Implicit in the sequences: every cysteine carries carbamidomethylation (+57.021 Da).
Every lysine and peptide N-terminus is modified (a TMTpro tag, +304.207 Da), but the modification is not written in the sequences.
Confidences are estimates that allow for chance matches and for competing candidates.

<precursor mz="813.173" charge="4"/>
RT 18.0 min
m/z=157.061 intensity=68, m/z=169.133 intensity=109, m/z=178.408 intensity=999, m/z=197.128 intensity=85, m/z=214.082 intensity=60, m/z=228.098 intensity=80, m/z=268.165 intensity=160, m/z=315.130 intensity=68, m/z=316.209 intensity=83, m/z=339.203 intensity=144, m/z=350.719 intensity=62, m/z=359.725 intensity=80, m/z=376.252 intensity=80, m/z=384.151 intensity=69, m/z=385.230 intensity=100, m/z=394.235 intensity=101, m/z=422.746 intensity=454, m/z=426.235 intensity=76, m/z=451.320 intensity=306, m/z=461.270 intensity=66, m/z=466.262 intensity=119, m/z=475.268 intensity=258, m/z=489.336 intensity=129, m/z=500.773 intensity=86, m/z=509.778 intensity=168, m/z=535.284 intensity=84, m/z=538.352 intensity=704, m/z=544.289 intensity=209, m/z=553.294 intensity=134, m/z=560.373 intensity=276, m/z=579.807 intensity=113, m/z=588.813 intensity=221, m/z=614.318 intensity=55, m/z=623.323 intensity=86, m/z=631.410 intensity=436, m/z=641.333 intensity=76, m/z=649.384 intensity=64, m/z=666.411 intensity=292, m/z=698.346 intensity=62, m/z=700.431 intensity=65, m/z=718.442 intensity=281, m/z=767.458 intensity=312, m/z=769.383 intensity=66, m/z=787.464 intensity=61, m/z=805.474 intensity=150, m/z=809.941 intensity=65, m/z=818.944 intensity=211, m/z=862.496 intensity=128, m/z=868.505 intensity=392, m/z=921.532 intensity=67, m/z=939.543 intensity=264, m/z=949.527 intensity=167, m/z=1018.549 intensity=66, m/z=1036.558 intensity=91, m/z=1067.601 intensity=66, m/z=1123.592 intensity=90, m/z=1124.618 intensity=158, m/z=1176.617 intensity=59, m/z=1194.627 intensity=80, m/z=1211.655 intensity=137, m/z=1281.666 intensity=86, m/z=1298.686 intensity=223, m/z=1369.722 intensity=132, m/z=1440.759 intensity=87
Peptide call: ALAASSGSSSASSSSAPVAASSGQATTQSK
Certainty: very strong, 99%
PTMs: only the fixed ones
Calculated mass: 3248.6618 Da
Explained intensity: 62%
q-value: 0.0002
From protein: E3 ubiquitin-protein ligase UBR4 (UBR4, Q5T4S7)
Location: 3335-3364
Neutral mass: 3248.663 Da
Peak annotations:
169.13 → int PV-CO
197.13 → int PV
268.17 → int APV
339.20 → int APVA
376.25 → b1
426.24 → int PVAAS
451.32 → y1
461.27 → y6-H2O++
489.34 → b2
538.35 → y2
560.37 → b3
631.41 → b4
641.33 → y10-NH3++
649.38 → y3-NH3
666.41 → y3
700.43 → b5-H2O
718.44 → b5
767.46 → y4
787.46 → b6-H2O
805.47 → b6
809.94 → y14-H2O++
818.94 → y14++
862.50 → b7
868.51 → y5
921.53 → y6-H2O
939.54 → y6
949.53 → b8
1018.55 → b9-H2O
1036.56 → b9
1067.60 → y7
1123.59 → b10
1124.62 → y8
1176.62 → b11-H2O
1194.63 → b11
1211.66 → y9
1281.67 → b12
1298.69 → y10
1369.72 → y11
1440.76 → y12

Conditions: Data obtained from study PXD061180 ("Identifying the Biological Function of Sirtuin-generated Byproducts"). The sample was prepared from Homo sapiens. Sample conditions: strain: HCT116; material: cell lysate; extract: soluble fraction after 48-58 °C heat gradient; multiplexed treatments: water control, O-acetyl-ADP-ribose, ADP-ribose, nicotinamide, NAD, AMP (1 mM each). The digest was prepared with trypsin. Setup: Orbitrap Fusion Lumos, HCD.